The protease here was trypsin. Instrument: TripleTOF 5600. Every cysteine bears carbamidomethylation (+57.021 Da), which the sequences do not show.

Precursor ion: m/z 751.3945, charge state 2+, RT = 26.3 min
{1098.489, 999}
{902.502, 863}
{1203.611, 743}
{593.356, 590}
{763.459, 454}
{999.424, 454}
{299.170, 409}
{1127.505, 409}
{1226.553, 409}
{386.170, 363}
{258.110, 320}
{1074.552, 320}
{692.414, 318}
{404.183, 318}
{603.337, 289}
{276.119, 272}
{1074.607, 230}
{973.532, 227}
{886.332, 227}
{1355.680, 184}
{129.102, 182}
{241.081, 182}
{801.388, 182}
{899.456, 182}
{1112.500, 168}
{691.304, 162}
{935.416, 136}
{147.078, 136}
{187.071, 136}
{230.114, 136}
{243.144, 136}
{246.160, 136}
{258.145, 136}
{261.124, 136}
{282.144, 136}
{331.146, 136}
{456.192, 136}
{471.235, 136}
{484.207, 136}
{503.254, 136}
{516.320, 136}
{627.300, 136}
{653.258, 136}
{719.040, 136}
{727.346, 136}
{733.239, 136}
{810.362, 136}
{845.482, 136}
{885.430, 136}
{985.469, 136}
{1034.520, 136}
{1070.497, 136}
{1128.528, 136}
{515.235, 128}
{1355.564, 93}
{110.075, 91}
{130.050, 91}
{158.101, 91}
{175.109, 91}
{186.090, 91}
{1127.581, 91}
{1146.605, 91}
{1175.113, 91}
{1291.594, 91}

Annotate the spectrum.
516.320 = y4, 603.337 = y5, 845.482 = y7, 902.502 = y8, 973.532 = y9, 1203.611 = y11, 186.090 = b2, 299.170 = b3, 899.456 = b9, 1355.680 = b13, 129.102 = y1-H2O, 258.145 = y2-NH3, 282.144 = b3-NH3, 230.114 = internal TAG, 258.110 = internal AGE

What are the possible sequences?
#1 NAIETAGELSQIQK | 0.99

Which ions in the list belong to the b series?
b2, b3, b9 and b13.

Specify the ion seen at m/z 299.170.
m/z 299.170 is identified as b3, representing the first 3 residues (NAI), charge 1+.

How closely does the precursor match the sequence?
Calc. m/z 751.3965, error -2.6 ppm.